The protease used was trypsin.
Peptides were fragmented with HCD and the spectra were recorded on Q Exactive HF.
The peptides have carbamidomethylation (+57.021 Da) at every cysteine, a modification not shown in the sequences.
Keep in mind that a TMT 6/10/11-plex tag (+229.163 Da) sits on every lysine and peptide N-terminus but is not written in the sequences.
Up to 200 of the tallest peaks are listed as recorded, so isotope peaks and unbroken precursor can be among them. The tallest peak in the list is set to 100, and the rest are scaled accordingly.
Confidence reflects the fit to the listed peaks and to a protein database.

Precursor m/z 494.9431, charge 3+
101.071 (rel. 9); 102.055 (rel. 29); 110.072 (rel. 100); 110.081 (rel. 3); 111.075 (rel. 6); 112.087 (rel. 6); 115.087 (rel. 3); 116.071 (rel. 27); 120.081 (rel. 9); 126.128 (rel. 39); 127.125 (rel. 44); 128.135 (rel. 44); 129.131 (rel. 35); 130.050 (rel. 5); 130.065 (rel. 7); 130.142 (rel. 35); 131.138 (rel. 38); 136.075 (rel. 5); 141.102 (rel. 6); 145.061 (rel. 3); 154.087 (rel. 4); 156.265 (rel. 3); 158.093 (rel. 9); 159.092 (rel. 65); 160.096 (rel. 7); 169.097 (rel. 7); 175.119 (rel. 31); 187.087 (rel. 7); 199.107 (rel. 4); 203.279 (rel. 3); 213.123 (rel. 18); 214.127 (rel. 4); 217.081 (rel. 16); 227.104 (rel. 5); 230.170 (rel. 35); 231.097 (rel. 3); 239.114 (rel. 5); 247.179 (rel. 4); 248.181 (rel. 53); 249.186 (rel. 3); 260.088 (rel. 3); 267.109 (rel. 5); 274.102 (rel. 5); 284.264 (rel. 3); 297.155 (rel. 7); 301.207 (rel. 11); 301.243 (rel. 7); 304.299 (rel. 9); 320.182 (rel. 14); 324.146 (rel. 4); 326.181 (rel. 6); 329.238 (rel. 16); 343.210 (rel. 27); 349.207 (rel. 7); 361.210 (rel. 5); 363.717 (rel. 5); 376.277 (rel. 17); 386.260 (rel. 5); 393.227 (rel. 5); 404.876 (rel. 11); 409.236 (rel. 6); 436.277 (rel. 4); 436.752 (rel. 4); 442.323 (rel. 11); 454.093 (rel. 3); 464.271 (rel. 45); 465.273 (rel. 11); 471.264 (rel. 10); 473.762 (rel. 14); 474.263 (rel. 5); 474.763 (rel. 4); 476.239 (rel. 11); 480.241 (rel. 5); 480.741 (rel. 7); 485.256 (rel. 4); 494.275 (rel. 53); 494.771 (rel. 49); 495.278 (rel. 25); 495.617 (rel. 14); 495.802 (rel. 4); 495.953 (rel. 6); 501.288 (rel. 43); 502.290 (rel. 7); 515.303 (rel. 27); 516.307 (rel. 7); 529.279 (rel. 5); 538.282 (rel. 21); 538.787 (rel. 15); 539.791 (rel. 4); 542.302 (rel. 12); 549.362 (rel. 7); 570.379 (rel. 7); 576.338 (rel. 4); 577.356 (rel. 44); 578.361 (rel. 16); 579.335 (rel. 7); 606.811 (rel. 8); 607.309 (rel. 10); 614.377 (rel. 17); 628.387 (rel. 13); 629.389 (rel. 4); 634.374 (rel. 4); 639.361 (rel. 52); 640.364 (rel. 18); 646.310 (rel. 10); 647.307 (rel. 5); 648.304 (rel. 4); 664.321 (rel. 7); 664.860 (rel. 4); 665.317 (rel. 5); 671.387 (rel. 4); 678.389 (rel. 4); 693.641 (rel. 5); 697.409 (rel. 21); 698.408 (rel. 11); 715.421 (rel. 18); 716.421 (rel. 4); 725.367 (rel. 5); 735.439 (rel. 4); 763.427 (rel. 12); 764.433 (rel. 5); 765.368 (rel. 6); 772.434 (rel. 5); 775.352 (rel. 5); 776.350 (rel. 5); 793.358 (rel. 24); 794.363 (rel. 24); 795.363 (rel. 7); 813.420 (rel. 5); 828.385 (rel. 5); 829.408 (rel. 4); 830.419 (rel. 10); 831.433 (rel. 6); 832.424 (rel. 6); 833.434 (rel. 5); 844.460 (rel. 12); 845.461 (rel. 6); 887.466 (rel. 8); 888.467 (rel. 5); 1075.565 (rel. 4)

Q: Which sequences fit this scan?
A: GVDLTEPAQPAR 0.98

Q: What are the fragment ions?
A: 175.119 = y1; 343.210 = y3; 471.264 = y4; 542.302 = y5; 639.361 = y6; 320.182 = y6++; 386.260 = b2; 501.288 = b3; 614.377 = b4; 715.421 = b5; 844.460 = b6; 158.093 = y1-NH3; 326.181 = y3-NH3; 697.409 = b5-H2O; 297.155 = int(PAQ); 101.071 = immonium Q; 102.055 = immonium E; 112.087 = immonium R-NH3; 230.170 = intact tag; 126.128 = tag reporter; 127.125 = tag reporter; 128.135 = tag reporter; 129.131 = tag reporter; 130.142 = tag reporter; 131.138 = tag reporter; 502.290 = b3 isotope; 640.364 = y6 isotope; 698.408 = b5-H2O isotope; 716.421 = b5 isotope; 845.461 = b6 isotope